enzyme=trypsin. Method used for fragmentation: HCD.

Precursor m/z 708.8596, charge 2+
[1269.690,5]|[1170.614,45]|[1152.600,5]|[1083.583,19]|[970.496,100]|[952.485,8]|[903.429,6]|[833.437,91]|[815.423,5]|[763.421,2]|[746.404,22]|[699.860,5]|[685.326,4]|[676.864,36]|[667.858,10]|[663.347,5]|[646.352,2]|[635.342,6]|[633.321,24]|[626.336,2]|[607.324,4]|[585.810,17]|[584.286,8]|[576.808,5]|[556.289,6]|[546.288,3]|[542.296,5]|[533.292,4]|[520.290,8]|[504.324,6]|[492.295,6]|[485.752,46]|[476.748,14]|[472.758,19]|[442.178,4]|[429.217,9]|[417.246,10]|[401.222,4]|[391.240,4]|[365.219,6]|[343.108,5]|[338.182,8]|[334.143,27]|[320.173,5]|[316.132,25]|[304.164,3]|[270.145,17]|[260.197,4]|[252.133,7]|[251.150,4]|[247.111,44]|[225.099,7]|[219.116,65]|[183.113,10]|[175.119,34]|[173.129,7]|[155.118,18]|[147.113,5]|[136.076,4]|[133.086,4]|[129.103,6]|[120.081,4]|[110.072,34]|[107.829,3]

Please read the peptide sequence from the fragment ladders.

Taking the precursor at m/z 708.8596 with its charge of 2+, we get a neutral mass of 1415.705 Da.

y series from the C-terminal end, starting value H2O + H+ (19.018):
y1 175.119: +156.101 = R
y2 304.164: +129.045 = E
y3 417.246: +113.082 = L/I
y4 546.288: +129.042 = E
y5 633.321: +87.033 = S
y6 746.404: +113.083 = L/I
y7 833.437: +87.033 = S
y8 970.496: +137.059 = H
y9 1083.583: +113.087 = L/I
y10 1170.614: +87.031 = S
y11 1269.690: +99.076 = V
Spacing between the final y ion and MH+: 147.02 = M(+15.99)

From a start of one proton (1.007), the b ions read from the N-terminal end:
b2 247.111: +246.104 = a gap that fits M(+15.99) + V (order open)
b3 334.143: +87.032 = S
b5 584.286: +250.143 = a gap that fits H + L/I (order open)

Peptide matched to the spectrum: M(+15.99)VSIHSLSELER, computed mass 1415.708 Da. Caveat: nothing in these steps tells L from I.

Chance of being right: 99%
Labelled peaks: {"110.072": "imm(H)", "175.119": "y1+", "183.113": "b2-CH4SO+", "219.116": "a2+", "225.099": "int HS", "247.111": "b2+", "251.150": "int IH", "270.145": "b3-CH4SO+", "304.164": "y2+", "316.132": "b3-H2O+", "320.173": "int SIH-H2O", "334.143": "b3+", "338.182": "int SIH", "417.246": "y3+", "429.217": "b4-H2O+", "476.748": "y8-H2O++", "485.752": "y8++", "520.290": "b5-CH4SO+", "533.292": "y9-H2O++", "542.296": "y9++", "546.288": "y4+", "556.289": "a5+", "576.808": "y10-H2O++", "584.286": "b5+", "585.810": "y10++", "607.324": "b6-CH4SO+", "626.336": "y11-H2O++", "633.321": "y5+", "635.342": "y11++", "676.864": "parent-CH4SO++", "699.860": "parent-H2O++", "746.404": "y6+", "815.423": "y7-H2O+", "833.437": "y7+", "952.485": "y8-H2O+", "970.496": "y8+", "1083.583": "y9+", "1152.600": "y10-H2O+", "1170.614": "y10+", "1269.690": "y11+"}